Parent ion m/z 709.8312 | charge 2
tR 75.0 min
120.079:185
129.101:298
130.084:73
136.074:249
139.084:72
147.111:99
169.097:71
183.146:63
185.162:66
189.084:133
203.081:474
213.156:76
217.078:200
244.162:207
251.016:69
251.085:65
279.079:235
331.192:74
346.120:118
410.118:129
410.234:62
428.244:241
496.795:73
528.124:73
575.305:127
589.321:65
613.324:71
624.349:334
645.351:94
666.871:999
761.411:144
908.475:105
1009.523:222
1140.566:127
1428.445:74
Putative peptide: M[Oxidation]MMTFSVFPSPK (low, 55%); else MM[Oxidation]MTFSVFPSPK (low, 40%)
Too few site-determining ions to place the modification firmly.
Observed mass: 1417.648 Da
Peak labels (top candidate):
immonium F: 120.079
y1-H2O: 129.101
y1-NH3: 130.084
y1: 147.111
y2: 244.162
a2: 251.085
b2: 279.079
y3: 331.192
b3-CH4SO: 346.120
b3: 410.118
y4-H2O: 410.234
y4: 428.244
y5: 575.305
y7: 761.411
y8: 908.475
y9: 1009.523
y10: 1140.566

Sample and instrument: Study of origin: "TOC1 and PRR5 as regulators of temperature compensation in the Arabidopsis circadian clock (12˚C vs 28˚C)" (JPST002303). Biological source: Arabidopsis thaliana. Protease for the digest: trypsin. Run on Orbitrap Exploris 480, fragmented with HCD.